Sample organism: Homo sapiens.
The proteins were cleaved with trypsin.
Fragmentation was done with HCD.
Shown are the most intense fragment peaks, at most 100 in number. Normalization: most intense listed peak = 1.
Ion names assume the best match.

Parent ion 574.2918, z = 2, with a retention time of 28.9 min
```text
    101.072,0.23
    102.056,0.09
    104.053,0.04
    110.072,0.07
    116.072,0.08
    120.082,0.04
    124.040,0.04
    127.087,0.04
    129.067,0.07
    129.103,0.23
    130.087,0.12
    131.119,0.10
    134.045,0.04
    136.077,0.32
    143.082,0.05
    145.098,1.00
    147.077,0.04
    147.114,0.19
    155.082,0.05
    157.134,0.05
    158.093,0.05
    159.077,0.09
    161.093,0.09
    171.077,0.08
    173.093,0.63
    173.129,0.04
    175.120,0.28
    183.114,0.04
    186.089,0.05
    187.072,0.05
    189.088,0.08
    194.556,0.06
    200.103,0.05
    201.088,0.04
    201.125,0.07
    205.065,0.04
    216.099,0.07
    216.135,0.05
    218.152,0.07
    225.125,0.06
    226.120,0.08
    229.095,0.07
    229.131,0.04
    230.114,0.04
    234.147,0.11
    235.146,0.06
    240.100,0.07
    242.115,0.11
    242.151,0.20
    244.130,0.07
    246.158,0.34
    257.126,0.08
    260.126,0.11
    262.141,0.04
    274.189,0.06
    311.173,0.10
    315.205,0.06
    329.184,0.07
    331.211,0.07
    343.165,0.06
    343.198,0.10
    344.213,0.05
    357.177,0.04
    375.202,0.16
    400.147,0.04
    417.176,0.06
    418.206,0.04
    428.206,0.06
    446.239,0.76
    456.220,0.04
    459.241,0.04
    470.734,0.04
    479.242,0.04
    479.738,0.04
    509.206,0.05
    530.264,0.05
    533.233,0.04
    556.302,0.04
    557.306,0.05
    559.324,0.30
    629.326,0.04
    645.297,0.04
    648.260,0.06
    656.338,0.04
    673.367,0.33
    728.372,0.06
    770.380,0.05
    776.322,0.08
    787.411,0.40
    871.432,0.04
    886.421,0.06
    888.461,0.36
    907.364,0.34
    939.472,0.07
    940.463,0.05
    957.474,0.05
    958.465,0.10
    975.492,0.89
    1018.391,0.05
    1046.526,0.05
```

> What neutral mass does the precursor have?
M = (m/z − 1.00728) × 2 = 1146.569 Da.

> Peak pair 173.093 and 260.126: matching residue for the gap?
The spacing comes out at 87.033. That corresponds to serine (S), residue mass 87.032.

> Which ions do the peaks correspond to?
y1 at 175.120; y2 at 246.158; y3 at 375.202; y4 at 446.239; y5 at 559.324; y6 at 673.367; y7 at 787.411; y8 at 888.461; y9 at 975.492; y10 at 1046.526; b2 at 173.093; b3 at 260.126; y1-NH3 at 158.093; y2-NH3 at 229.131; y6-NH3 at 656.338; y7-NH3 at 770.380; y8-NH3 at 871.432; y9-H2O at 957.474; y9-NH3 at 958.465; y9-H2O++ at 479.242; y9-NH3++ at 479.738; b2-H2O at 155.082; b3-H2O at 242.115; b4-H2O at 343.165; a2 at 145.098; internal AS at 159.077; internal ST-CO at 161.093; internal ST-H2O at 171.077; internal ST at 189.088; internal AQ[+0.9840] at 201.088; internal TN at 216.099; internal NN at 229.095; internal STNN at 417.176

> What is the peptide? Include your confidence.
  TASTNNIAQ[+0.9840]AR (confidence 99%)